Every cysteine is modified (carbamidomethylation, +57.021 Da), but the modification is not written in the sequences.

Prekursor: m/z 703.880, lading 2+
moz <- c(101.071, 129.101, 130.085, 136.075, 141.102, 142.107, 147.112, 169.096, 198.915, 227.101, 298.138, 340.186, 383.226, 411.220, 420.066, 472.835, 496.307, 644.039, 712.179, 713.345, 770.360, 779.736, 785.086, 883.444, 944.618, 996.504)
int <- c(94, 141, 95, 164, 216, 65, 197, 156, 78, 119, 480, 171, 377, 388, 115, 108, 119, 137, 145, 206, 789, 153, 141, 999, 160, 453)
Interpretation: APEILLGSTNYTK
Reliability: almost certain
Runners-up: none
Mods: none
Bond coverage: 7 of 12
Assigned peaks:
129.101: y1-18
130.085: y1-17
136.075: imm Y
141.102: a2
142.107: a2 iso1
147.112: y1
169.096: b2
227.101: int(PE)
298.138: b3
340.186: int(PEI)
383.226: a4
411.220: b4
713.345: y6
770.360: y7
883.444: y8

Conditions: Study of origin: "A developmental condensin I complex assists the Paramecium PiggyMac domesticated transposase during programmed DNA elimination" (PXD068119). In terms of species, the sample is from Paramecium tetraurelia. Digestion enzyme: trypsin. Instrument | timsTOF Pro 2.